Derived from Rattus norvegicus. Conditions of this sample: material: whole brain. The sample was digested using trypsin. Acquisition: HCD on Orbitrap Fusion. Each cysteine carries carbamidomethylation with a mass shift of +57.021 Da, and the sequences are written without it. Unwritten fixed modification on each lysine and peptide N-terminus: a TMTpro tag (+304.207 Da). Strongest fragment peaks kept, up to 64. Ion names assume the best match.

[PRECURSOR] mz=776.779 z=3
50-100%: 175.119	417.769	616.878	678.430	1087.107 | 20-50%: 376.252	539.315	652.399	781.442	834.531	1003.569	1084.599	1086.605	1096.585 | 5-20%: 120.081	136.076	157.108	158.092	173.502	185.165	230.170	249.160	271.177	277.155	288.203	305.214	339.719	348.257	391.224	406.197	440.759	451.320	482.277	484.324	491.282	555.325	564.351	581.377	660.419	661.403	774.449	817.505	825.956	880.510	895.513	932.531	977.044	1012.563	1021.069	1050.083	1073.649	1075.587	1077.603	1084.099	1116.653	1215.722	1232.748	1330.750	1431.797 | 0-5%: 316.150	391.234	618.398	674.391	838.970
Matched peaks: 175.119 y1 +R, 288.203 y2 +I, 484.324 y4 +PV, 581.377 y5 +P, 678.430 y6 +P, 339.719 y6++, 834.531 y7 +R, 417.769 y7++, 1232.748 y11, 616.878 y11++, 674.391 y12++ +D, 774.449 y14++ +VT, 838.970 y15++ +E, 895.513 y16++ +L, 977.044 y17++ +Y, 376.252 b1 +A, 539.315 b2 +Y, 652.399 b3 +L, 781.442 b4 +E, 880.510 b5 +V, 1096.585 b7 +TD, 825.956 b12++, 1021.069 b16++, 1077.603 b17++ +I, 157.108 y1-H2O, 158.092 y1-NH3, 271.177 y2-NH3, 564.351 y5-NH3, 661.403 y6-NH3, 817.505 y7-NH3, 932.531 y8-NH3, 1003.569 y9-NH3, 1116.653 y10-NH3, 1215.722 y11-NH3, 1330.750 y12-NH3, 1431.797 y13-NH3, 1012.563 b16-NH3++, 348.257 a1, 249.160 internal YL-CO, 277.155 internal YL, 316.150 internal VTD, 391.234 internal PPPV, 406.197 internal YLE, 136.076 immonium Y, 305.214 intact tag
ID: AYLEVTDVIADRPPPVIR (confident)
Modified residues: only the fixed ones
Molecular formula: C100[13C]7H175N25[15N]2O30
Calculated monoisotopic mass: 2327.3174 Da
Matched intensity: 76%
Backbone bonds with an ion: 13 of 17
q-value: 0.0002
From protein: Roundabout homolog 1 (Robo1, O55005)
Precursor neutral mass: 2327.315 Da